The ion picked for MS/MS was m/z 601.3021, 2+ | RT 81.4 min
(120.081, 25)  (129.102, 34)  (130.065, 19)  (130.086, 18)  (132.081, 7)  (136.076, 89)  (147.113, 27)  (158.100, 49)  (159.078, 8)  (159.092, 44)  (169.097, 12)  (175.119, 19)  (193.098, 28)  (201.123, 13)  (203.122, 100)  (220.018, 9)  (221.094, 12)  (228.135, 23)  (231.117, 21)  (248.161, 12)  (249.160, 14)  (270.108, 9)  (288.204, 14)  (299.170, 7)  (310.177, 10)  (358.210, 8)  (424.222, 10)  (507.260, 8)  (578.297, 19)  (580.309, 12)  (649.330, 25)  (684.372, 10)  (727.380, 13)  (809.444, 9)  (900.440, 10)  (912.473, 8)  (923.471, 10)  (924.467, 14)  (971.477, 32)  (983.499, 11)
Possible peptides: {"MVASEFLNYK": 0.99}
Formula: C55H84N12O16S | Calculated mass: 1200.5849 Da | Precursor error: +4.0 ppm | Bonds covered: 6 of 9 | Observed mass: 1200.590 Da | Stretches of unproven order: M1-V2, S4-E5, F6-L7
Annotated peaks:
y1	147.113
y2	310.177
y3	424.222
y5	684.372
y7	900.440
y8	971.477
b2	231.117
y1-18	129.102
y1-17	130.086
a2	203.122
int. AS	159.078
int. LN	228.135
immonium F	120.081
immonium Y	136.076

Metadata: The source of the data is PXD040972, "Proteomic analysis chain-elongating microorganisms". Sample details: organism: Clostridium kluyveri-dominated enrichment culture; material: cell pellet; medium: mineral medium. Proteolytic enzyme: trypsin. Precursors were fragmented using HCD; instrument: Q Exactive.